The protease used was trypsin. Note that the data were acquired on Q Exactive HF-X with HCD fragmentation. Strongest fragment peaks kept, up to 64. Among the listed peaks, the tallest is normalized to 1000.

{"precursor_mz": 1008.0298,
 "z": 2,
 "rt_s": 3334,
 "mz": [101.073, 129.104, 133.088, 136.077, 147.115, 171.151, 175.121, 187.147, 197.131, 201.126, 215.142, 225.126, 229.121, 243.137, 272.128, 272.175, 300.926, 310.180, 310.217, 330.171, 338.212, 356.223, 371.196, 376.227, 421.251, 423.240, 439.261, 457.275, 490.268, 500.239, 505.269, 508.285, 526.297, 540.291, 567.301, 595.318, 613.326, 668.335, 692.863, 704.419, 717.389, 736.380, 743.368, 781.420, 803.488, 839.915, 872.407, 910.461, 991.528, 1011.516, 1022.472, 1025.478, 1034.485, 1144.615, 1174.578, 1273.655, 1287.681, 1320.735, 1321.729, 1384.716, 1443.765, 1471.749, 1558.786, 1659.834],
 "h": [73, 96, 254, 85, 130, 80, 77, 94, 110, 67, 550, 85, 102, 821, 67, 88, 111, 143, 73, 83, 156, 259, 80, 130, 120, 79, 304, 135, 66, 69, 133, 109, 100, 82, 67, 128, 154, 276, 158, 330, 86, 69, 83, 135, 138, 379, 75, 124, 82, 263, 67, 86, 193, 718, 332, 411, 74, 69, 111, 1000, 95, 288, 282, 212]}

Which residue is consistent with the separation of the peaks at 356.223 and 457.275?
Subtraction gives 101.052, which matches the residue mass of threonine (T) (101.048).

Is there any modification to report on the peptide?
No, none to report.

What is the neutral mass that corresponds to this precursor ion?
2014.045 Da, where the mass equals 2 times (m/z − 1.00728).

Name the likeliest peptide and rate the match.
ELLTSSPIYTEIYETQK
Confidence: 99%

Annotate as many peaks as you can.
101.073	immonium Q
129.104	y1-H2O
136.077	immonium Y
147.115	y1
215.142	a2
225.126	b2-H2O
243.137	b2
272.128	internal SSP
338.212	b3-H2O
356.223	b3
376.227	y3
439.261	b4-H2O
457.275	b4
505.269	y4
526.297	b5-H2O
613.326	b6-H2O
668.335	y5
692.863	y11^2
717.389	internal PIYTEI
736.380	y12^2
781.420	y6
910.461	y7
1011.516	y8
1174.578	y9
1384.716	y11
1471.749	y12
1558.786	y13
1659.834	y14

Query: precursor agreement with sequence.
Theoretical m/z 1008.0146; mass error +15.1 ppm.

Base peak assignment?
The peak at m/z 1384.716 comes from y11, that is, the last 11 residues (PIYTEIYETQK), charge 1+.

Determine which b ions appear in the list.
b2, b3 and b4.